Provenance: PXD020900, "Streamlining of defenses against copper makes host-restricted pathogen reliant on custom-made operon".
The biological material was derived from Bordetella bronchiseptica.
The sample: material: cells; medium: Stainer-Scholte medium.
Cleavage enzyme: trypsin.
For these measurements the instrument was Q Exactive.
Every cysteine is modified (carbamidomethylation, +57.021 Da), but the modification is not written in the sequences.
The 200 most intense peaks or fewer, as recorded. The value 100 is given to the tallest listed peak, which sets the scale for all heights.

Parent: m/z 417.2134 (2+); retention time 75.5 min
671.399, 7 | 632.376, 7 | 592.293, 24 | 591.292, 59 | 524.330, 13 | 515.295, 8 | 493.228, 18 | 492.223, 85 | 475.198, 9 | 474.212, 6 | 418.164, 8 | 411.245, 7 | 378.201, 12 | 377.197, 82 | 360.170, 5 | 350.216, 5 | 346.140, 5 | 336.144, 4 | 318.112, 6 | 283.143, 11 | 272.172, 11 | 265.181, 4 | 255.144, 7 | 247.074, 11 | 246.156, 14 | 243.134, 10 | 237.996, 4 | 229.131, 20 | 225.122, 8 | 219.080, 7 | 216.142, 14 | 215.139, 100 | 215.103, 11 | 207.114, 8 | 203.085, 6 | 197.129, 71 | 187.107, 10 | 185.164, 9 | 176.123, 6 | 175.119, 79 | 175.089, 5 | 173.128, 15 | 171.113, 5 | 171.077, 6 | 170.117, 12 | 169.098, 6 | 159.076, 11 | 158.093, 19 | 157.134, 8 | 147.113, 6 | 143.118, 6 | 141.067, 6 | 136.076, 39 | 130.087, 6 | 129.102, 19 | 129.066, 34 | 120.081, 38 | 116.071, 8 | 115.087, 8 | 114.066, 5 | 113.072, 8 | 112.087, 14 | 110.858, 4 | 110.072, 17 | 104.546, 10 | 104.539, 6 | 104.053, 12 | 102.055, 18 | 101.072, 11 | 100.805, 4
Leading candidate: EIVDMAR (99%)
Mods: none | Formula: C34H60N10O12S | Calculated monoisotopic mass: 832.4113 Da | Share of listed intensity explained: 59% | Taxon: Bordetella bronchiseptica | Measured neutral mass: 832.412 Da
Interpreted peaks: 102.055 a1, 104.053 imm M, 112.087 imm R-17, 158.093 y1-17, 175.089 int(MA-28), 175.119 y1, 176.123 y1 13C, 187.107 int(VD-28), 203.085 int(MA), 215.103 int(VD), 215.139 a2, 216.142 a2 13C, 219.080 int(DM-28), 225.122 b2-18, 229.131 y2-17, 243.134 b2, 246.156 y2, 247.074 int(DM), 318.112 int(DMA), 346.140 int(VDM), 360.170 y3-17, 377.197 y3, 378.201 y3 13C, 474.212 y4-18, 475.198 y4-17, 492.223 y4, 493.228 y4 13C, 591.292 y5, 592.293 y5 13C